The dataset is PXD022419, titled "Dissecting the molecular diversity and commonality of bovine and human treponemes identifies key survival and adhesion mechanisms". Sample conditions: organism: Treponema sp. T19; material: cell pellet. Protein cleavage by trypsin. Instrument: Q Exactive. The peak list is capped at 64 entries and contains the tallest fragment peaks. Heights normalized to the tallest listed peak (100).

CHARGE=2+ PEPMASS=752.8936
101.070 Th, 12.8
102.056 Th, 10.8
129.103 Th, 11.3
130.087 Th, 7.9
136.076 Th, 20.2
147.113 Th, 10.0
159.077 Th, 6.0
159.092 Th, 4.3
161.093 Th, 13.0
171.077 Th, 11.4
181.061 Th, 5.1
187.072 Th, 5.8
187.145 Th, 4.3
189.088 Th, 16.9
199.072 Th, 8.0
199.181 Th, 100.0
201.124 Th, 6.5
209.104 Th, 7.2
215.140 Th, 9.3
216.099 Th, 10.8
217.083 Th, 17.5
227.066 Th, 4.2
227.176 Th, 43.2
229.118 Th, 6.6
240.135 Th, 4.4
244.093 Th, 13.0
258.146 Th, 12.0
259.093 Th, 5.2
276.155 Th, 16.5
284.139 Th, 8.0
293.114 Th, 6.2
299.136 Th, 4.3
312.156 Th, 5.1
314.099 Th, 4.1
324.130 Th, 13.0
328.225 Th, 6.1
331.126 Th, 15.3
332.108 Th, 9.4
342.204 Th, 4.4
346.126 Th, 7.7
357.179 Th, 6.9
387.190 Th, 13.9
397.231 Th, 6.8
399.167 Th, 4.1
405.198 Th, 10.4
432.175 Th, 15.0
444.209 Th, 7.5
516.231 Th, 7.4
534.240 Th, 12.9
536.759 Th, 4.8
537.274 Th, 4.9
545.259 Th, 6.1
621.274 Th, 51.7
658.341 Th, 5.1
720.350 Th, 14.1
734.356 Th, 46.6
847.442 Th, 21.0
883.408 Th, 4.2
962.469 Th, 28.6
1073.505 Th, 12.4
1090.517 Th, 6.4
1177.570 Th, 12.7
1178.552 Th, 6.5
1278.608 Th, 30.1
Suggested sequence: LLTSQDILSEEEK (prob. 99%)
Modified residues: none | Formula: C64H109N15O26 | Calculated monoisotopic mass: 1503.7668 Da | Mass error: +3.9 ppm | Matched intensity: 81% | Bond coverage: 10 of 12 | From protein: Glycosyl hydrolase family 13 catalytic domain-containing protein (HMPREF9195_02376, A0AA87NNQ5) | Protein positions: 259-271 | Observed mass: 1503.773 Da
Fragment matches: 199.181 = a2, 621.274 = y5, 734.356 = y6, 227.176 = b2, 1278.608 = y11, 962.469 = y8, 847.442 = y7, 217.083 = internal SE, 189.088 = internal TS, 276.155 = y2, 331.126 = internal SQD, 432.175 = internal TSQD, 387.190 = y3-H2O, 161.093 = internal TS-CO, 244.093 = internal QD, 534.240 = y4, 101.070 = imm. Q, 1177.570 = y10, 1073.505 = y9-NH3, 258.146 = y2-H2O, 171.077 = internal TS-H2O, 129.103 = y1-H2O, 102.056 = imm. E, 216.099 = internal SQ, 405.198 = y3, 147.113 = y1, 215.140 = internal LT, 199.072 = internal SE-H2O, 130.087 = y1-NH3, 346.126 = internal SEE, 444.209 = internal SQDI, 516.231 = y4-H2O, 357.179 = internal QDI, 229.118 = internal DI, 201.124 = internal LS, 328.225 = b3, 259.093 = internal EE, 658.341 = b6, 536.759 = y9-H2O++, 342.204 = internal DIL, 187.145 = internal LT-CO